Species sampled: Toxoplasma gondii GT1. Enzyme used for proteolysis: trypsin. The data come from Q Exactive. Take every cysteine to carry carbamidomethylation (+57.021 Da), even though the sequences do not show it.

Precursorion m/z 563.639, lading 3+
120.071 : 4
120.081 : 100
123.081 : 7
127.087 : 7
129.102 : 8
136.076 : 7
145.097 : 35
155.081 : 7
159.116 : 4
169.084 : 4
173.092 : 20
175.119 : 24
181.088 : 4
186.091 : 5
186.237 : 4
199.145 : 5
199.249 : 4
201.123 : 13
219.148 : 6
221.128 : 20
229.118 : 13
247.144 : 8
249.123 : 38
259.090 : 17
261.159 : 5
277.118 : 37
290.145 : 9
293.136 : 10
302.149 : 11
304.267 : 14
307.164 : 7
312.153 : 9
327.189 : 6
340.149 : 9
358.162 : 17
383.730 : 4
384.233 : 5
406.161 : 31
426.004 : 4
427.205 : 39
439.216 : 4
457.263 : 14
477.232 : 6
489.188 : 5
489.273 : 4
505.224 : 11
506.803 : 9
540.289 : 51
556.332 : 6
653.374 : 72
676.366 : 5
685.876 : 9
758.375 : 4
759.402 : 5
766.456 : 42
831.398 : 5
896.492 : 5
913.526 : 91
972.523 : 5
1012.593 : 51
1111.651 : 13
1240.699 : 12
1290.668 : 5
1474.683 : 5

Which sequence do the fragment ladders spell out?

The precursor appears at m/z 563.639 with charge 3+; its neutral mass is 1687.895 Da.

In the y series, reading runs from the C-terminus and begins at water plus a proton (19.018):
y1 175.119: +156.101 = R
y2 290.145: +115.026 = D
y3 427.205: +137.060 = H
y4 540.289: +113.084 = L/I
y5 653.374: +113.085 = L/I
y6 766.456: +113.082 = L/I
y7 913.526: +147.070 = F
y8 1012.593: +99.067 = V
y9 1111.651: +99.058 = V
y10 1240.699: +129.048 = E
Delta (MH+ - last y): 448.20 = a gap, not read here

Result: {448.20}EVVFLLLHDR, incomplete where a mass is shown. L = Leu or Ile.

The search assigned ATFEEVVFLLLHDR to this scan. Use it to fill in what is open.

- ATFE: calculated 448.196, observed 448.20
Calculated mass 1687.893 Da; observed 1687.895 Da.

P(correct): 0.99
Marked peaks: y1 at 175.12, y2 at 290.15, y3 at 427.21, y4 at 540.29, y5 at 653.37, y5^2 at 327.19, y6 at 766.46, y6^2 at 383.73, y7 at 913.53, y7^2 at 457.26, y8 at 1012.59, y8^2 at 506.80, y9 at 1111.65, y9^2 at 556.33, y10 at 1240.70, b2 at 173.09, y7-NH3 at 896.49, y11-H2O^2 at 676.37, b2-H2O at 155.08, b3-H2O at 302.15, b7-H2O at 758.38, a2 at 145.10, internal VV at 199.15, internal EV-CO at 201.12, internal VF-CO at 219.15, internal TF-CO at 221.13, internal EV at 229.12, internal VF at 247.14, internal TF at 249.12, internal EE at 259.09, internal FL at 261.16, internal FE at 277.12, internal EEV-H2O at 340.15, internal EEV at 358.16, internal FEE at 406.16, immonium F at 120.08